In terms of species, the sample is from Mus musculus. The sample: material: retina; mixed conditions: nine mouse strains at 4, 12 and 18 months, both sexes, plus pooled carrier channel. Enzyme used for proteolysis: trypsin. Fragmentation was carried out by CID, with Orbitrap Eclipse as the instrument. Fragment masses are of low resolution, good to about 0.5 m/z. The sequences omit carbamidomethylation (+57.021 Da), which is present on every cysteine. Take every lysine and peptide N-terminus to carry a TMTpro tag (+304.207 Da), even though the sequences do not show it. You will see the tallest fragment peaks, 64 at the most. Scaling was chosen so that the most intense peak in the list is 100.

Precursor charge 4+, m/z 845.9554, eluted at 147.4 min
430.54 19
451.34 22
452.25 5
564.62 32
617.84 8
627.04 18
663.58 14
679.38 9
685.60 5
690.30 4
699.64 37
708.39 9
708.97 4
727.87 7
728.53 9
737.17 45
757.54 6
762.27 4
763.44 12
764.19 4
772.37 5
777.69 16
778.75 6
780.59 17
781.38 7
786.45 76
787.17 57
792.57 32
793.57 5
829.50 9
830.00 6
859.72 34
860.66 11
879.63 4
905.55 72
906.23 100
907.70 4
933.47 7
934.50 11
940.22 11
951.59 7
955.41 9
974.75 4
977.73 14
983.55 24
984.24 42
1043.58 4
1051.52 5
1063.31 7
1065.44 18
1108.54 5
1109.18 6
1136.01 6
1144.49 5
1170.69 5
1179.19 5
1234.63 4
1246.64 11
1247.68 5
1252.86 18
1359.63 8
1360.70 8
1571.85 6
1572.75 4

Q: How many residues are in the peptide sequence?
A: Its length is 26 residues.

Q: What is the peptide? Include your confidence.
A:
- SMGVISDGNSYGVPDDLLYSFPVVIK 99%

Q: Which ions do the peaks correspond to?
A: 430.54 y5(2+), 451.34 y1, 452.25 y1 M+1, 564.62 y2, 627.04 b10(2+), 663.58 y3, 679.38 b4, 685.60 y9(2+), 737.17 b12(2+), 777.69 b13-H2O(2+), 786.45 b13(2+), 792.57 b5, 793.57 b5 M+1, 859.72 y5, 860.66 y5 M+1, 879.63 b6, 905.55 y13(2+), 955.41 y14(2+), 974.75 y15-H2O(2+), 983.55 y15(2+), 1051.52 b8, 1063.31 b18(2+), 1065.44 y16(2+), 1179.19 b20-H2O(2+), 1234.63 b10-H2O, 1252.86 b10 or b21-H2O(2+), 1359.63 b23(2+), 1571.85 b13, 1572.75 b13 M+1

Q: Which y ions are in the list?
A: y1, y2, y3, y5, y9, y13, y14, y15 and y16.

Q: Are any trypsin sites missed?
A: No.

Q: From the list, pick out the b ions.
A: b4, b5, b6, b8, b10, b12, b13, b18 and b23.